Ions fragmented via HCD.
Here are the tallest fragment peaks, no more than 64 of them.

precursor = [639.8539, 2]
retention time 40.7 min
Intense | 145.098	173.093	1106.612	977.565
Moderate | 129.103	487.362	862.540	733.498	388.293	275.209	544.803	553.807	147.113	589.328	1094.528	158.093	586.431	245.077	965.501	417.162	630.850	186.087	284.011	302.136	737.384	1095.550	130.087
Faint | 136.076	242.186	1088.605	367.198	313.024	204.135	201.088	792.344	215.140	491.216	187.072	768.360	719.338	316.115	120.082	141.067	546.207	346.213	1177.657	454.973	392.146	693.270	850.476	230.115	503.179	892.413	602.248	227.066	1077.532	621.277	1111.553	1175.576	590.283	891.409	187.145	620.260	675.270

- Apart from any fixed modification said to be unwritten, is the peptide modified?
  The answer is yes: deamidation on N4.

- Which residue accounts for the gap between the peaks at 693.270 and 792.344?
  With a residue mass of 99.068, valine (V) matches the gap of 99.074.

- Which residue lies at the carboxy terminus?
  Residue: lysine (K).

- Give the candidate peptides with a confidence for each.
  TAEN[Deamidated]EFVVLKK
P(correct): 99%
Other possibilities: none in contention

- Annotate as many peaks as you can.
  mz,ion
120.082,immonium F
129.103,y1-H2O
130.087,y1-NH3
145.098,a2
147.113,y1
173.093,b2
201.088,internal-AE
227.066,internal-EN[Deamidated]-H2O
242.186,internal-LK
245.077,internal-EN[Deamidated]
275.209,y2
302.136,b3
316.115,internal-AEN[Deamidated]
346.213,internal-FVV
388.293,y3
392.146,internal-N[Deamidated]EF
417.162,b4
487.362,y4
491.216,internal-N[Deamidated]EFV
544.803,y9-H2O^2
546.207,b5
553.807,y9^2
586.431,y5
589.328,y10^2
630.850,precursor-H2O^2
675.270,b6-H2O
693.270,b6
733.498,y6
792.344,b7
862.540,y7
891.409,b8
892.413,b8+i
977.565,y8
1088.605,y9-H2O
1106.612,y9
1177.657,y10

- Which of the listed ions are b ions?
  b2, b3, b4, b5, b6, b7 and b8.

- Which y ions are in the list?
  y1, y2, y3, y4, y5, y6, y7, y8, y9 and y10.